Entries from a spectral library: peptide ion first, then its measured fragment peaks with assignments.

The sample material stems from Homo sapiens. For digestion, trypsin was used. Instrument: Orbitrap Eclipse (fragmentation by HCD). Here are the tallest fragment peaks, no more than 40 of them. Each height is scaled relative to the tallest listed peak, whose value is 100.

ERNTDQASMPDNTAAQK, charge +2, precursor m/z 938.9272
104.32 [10]; 104.38 [8]; 104.39 [6]; 129.10 [10] y1-H2O; 130.09 [9] y1-NH3; 138.05 [11];
147.11 [13] y1; 181.59 [27]; 204.09 [9]; 213.09 [7]; 240.13 [7]; 257.16 [9] y2-H2O;
258.14 [12] y2-NH3; 269.12 [7] b2-NH3; 327.13 [13] internal PDN; 346.21 [10] y3; 428.18 [7] internal PDNT; 616.27 [35] b5;
691.77 [96]; 694.21 [25]; 696.21 [20]; 715.73 [10]; 716.22 [74]; 716.35 [7];
744.33 [7] b6; 787.38 [6]; 844.42 [15] y8; 874.41 [9] y16²⁺; 902.40 [6] b8; 929.93 [16] precursor-H2O²⁺;
1005.44 [22] a9; 1033.44 [32] b9; 1245.52 [12] b11; 1382.52 [100]; 1431.43 [8]; 1432.50 [16];
1433.52 [8]; 1435.43 [9]; 1574.70 [7]; 1602.68 [7] b15
Match confidence: secure